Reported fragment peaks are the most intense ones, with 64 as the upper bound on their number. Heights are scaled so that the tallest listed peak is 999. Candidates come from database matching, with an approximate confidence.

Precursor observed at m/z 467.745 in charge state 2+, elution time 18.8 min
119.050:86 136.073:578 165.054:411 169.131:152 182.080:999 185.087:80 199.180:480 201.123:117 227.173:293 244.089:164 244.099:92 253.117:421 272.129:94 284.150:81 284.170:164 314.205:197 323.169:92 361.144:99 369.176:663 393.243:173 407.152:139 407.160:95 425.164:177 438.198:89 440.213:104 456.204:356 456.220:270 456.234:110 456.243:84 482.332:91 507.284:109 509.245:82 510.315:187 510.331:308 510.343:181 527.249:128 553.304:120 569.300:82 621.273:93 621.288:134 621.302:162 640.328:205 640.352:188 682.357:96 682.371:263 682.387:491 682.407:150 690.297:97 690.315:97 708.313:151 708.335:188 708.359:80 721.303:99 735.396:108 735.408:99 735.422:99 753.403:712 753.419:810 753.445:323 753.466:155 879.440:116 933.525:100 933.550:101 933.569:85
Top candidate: IISPVGDAY
P(correct): 99%
Mods: none; Formula: C43H67N9O14; Calculated monoisotopic mass: 933.4807 Da; Share of listed intensity explained: 47%; Bonds covered: 5 of 8; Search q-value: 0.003; Measured neutral mass: 933.475 Da; Residues the ladder does not order: P4-V5, G6-D7
Identified fragments: 182.080: y_1 | 753.419: b_8 | 369.176: PVGD internal | 136.073: imm Y | 199.180: a_2 | 253.117: y_2 | 510.331: b_5 | 227.173: b_2 | 682.371: b_7 | 314.205: b_3 | 425.164: y_4 | 393.243: b_4-H2O | 244.089: GDA internal | 708.313: y_7 | 621.288: y_6 | 440.213: PVGDA internal | 735.408: b_8-H2O | 690.315: y_7-H2O | 407.160: y_4-H2O | 482.332: a_5

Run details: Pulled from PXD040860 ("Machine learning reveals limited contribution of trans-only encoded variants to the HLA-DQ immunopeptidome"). Sampled organism(s): Homo sapiens. Sample details: run type: fraction series; strain: IHW09060; material: HLA-homozygous B lymphoblastoid cells; medium: RPMI with 15% fetal bovine serum and sodium pyruvate; extract: HLA-DQ-bound peptides (SPVL3 antibody affinity eluate); fraction: RP-HPLC fraction 20. The peptides were measured without protease digestion. Instrument used: TripleTOF 5600.